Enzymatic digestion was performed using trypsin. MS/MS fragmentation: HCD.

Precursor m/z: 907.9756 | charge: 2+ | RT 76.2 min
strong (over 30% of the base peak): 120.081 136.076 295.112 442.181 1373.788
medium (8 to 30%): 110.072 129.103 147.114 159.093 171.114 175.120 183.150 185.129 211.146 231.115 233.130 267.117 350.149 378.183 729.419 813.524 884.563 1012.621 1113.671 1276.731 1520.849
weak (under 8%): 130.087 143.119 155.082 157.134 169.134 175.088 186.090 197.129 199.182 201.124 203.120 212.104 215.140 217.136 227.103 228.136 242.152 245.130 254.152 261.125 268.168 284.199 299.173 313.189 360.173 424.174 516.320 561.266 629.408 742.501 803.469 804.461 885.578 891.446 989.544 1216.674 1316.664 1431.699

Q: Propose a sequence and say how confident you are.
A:
  M[Oxidation]FFPYTQAALLLVER [99%]

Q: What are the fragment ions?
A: 120.081: imm. F, 136.076: imm. Y, 157.134: int(AL-CO), 175.120: y1, 185.129: int(AL), 217.136: int(FP-CO), 231.115: b2-CH4SO, 233.130: int(PY-CO), 245.130: int(FP), 261.125: int(PY), 267.117: a2, 295.112: b2, 378.183: b3-CH4SO, 424.174: b3-H2O, 442.181: b3, 516.320: y4, 561.266: int(PYTQA), 629.408: y5, 813.524: y7, 884.563: y8, 1012.621: y9, 1113.671: y10, 1276.731: y11, 1373.788: y12, 1520.849: y13